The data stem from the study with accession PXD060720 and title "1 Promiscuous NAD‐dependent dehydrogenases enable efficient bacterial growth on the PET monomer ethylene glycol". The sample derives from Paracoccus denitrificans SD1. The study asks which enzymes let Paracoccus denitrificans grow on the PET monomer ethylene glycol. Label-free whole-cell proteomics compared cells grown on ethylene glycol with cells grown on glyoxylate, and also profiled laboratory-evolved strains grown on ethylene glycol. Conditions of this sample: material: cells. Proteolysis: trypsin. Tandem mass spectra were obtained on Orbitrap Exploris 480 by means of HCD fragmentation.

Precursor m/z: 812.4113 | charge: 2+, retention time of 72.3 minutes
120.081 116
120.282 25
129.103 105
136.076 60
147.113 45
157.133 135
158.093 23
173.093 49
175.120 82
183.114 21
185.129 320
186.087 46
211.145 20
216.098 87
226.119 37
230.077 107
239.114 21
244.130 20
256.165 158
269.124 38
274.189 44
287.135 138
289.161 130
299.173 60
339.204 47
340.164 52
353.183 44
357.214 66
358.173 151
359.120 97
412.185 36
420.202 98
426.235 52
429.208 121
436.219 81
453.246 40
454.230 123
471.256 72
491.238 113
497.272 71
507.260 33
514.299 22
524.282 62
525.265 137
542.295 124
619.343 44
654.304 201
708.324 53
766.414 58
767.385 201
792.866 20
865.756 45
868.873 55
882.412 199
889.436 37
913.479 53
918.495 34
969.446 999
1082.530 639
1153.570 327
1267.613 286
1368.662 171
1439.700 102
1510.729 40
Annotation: 969.45 [y9], 1082.53 [y10], 1153.57 [y11], 185.13 [b2], 1267.61 [y12], 654.30 [y6], 767.39 [y7], 882.41 [y8], 1368.66 [y13], 256.17 [b3], 358.17 [internal AATN], 287.14 [internal ATN], 525.27 [b6-17], 157.13 [a2], 289.16 [y3], 542.30 [b6], 454.23 [b5-17], 491.24 [y5], 1439.70 [y14], 420.20 [y4], 216.10 [internal TN], 175.12 [y1], 471.26 [b5], 357.21 [b4], 524.28 [b6-18], 136.08 [Imm-Y], 299.17 [internal NAI], 173.09 [internal AT], 339.20 [b4-18], 186.09 [internal NA], 1510.73 [y15], 453.25 [b5-18], 269.12 [internal ATN-18], 226.12 [internal AAT-18], 158.09 [y1-17], 514.30 [a6], 244.13 [internal AAT]
Candidates, best first:
1. IAATNAISDIYAMGGR (0.99)
Mods: none
Formula: C69H114N20O23S
Precursor error: -0.4 ppm
Intensity explained: 79%
Bond coverage: 14 of 15
Observed mass: 1622.808 Da
Order taken from the database: none